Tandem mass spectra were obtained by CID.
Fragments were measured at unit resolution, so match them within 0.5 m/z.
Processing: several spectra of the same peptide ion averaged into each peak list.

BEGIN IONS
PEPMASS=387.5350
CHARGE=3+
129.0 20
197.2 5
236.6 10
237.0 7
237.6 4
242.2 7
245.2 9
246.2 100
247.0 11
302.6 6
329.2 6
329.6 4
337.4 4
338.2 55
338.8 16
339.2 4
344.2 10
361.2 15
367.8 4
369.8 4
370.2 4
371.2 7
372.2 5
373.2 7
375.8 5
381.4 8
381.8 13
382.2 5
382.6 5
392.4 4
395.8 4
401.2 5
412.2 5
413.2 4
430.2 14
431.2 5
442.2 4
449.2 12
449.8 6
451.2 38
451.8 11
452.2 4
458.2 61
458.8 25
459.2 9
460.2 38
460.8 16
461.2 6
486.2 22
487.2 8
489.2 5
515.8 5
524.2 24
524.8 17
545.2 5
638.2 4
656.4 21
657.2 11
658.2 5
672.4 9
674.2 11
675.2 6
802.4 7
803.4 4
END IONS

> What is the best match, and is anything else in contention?
LKEDADKDAR (0.99)

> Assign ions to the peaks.
242.2: b2
245.2: y4++
246.2: y2
338.2: y6++
361.2: y3
371.2: b3
381.8: precursor-H2O+++
395.8: y7++
449.2: b8-H2O++
451.2: y8-H2O++
458.2: b8++
460.2: y8++
486.2: b4
487.2: b4 iso1
489.2: y4
524.2: y9++
672.4: b6

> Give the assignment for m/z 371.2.
m/z 371.2 is b3: the first 3 residues (LKE), charge 1+.

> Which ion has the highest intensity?
The signal at m/z 246.2 corresponds to y2, namely the last 2 residues (AR), charge 1+.